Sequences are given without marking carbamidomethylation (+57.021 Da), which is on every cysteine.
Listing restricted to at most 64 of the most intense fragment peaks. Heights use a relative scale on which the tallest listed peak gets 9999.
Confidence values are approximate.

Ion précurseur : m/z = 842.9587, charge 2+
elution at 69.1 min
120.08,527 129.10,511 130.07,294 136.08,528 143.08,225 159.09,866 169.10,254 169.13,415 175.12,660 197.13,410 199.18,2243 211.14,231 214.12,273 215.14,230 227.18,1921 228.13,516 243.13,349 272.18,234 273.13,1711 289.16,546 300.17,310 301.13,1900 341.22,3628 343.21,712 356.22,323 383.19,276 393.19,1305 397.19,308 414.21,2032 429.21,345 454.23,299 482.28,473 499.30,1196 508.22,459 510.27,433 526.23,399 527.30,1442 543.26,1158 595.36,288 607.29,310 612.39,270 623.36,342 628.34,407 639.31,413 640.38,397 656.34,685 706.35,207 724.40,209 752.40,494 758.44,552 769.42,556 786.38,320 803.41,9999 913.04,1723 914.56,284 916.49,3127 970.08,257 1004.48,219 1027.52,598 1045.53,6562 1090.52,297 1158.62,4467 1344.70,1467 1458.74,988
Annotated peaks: 175.12 (y_1+), 393.19 (y_3+), 508.22 (y_4+), 607.29 (y_5+), 706.35 (y_6+), 803.41 (y_7+), 916.49 (y_8+), 1045.53 (y_9+), 1158.62 (y_10+), 1344.70 (y_11+), 1458.74 (y_12+), 227.18 (b_2+), 341.22 (b_3+), 527.30 (b_4+), 640.38 (b_5+), 769.42 (b_6+), 786.38 (y_7-NH3+), 1027.52 (y_9-H2O+), 510.27 (b_4-NH3+), 623.36 (b_5-NH3+), 752.40 (b_6-NH3+), 199.18 (a_2+), 499.30 (a_4+), 612.39 (a_5+), 169.13 (internal PV-CO), 197.13 (internal PV), 211.14 (internal IP), 215.14 (internal LE-CO), 228.13 (internal IN), 243.13 (internal LE), 272.18 (internal WL-CO), 273.13 (internal NW-CO), 300.17 (internal WL), 301.13 (internal NW), 356.22 (internal LEI), 414.21 (internal INW), 429.21 (internal WLE), 543.26 (internal NWLE), 159.09 (imm. W)
Proposed sequence: LINWLEIPVVDMSR
Reliability: 99%
PTMs: none
Formula: C77H125N19O21S
Theoretical neutral mass: 1683.9018 Da
Precursor error: +0.6 ppm
Explained intensity: 83%
Backbone bonds with an ion: 11 of 13
Observed mass: 1683.903 Da
Order not shown by the fragments: M12-S13

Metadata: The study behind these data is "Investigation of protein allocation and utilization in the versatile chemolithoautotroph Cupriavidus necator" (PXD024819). Species sampled: Cupriavidus necator H16. Sample details: strain: H16 (DSM 428); genome: GCA_000009285.2; material: whole cells; setting: chemostat steady state; medium: minimal medium, ammonium limitation (fructose carbon source); dilution rate: 0.25 per hour. Enzyme: trypsin. For these measurements the instrument was Q Exactive HF and fragmentation was done by HCD.